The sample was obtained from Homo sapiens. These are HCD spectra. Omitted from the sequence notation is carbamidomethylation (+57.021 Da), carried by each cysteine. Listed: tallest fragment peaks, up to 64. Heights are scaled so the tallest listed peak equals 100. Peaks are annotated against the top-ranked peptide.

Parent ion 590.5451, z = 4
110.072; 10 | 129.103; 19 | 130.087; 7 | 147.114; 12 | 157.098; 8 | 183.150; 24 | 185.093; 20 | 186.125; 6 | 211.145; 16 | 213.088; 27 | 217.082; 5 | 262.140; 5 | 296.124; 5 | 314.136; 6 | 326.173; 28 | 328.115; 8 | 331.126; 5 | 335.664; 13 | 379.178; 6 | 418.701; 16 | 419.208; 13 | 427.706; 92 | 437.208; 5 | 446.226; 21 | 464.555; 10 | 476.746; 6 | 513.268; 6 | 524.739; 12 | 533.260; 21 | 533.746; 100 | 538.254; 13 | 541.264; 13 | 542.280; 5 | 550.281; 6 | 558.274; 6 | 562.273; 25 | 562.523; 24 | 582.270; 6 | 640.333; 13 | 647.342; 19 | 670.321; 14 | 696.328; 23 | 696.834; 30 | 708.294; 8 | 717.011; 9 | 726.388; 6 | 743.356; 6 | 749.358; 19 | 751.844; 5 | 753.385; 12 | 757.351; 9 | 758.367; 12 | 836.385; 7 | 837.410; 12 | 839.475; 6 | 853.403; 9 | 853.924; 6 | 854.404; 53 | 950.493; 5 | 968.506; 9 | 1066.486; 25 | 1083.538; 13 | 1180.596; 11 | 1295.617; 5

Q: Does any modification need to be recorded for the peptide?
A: None to report.

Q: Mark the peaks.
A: {"imm. H": 110.072, "y1-H2O+": 129.103, "y1-NH3+": 130.087, "y1+": 147.114, "internal PS-CO": 157.098, "a2+": 183.150, "internal PS": 185.093, "internal GK": 186.125, "b2+": 211.145, "internal DP": 213.088, "internal SE": 217.082, "y2+": 262.140, "internal PSE-H2O": 296.124, "internal PSE": 314.136, "internal PLD": 326.173, "internal DPD": 328.115, "internal SEN": 331.126, "y6++": 335.664, "y7++": 379.178, "y8-H2O++": 418.701, "y8++": 427.706, "y4+": 446.226, "y13+++": 464.555, "a5+": 513.268, "y10-H2O++": 524.739, "y5+": 533.260, "y10++": 533.746, "internal PLDPD": 538.254, "b5+": 541.264, "y21++++": 562.273, "y21++++ isotope": 562.523, "b12++": 647.342, "y6+": 670.321, "y13++": 696.328, "y13++ isotope": 696.834, "y20+++": 717.011, "y21+++": 749.358, "y14-H2O++": 751.844, "b14++": 753.385, "y7+": 757.351, "y16++": 853.403, "y8+": 854.404, "b9-H2O+": 950.493, "b9+": 968.506, "y10+": 1066.486}

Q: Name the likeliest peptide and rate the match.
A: LPSENLGKEPLDPDPSHSPSDK [confident, 99%]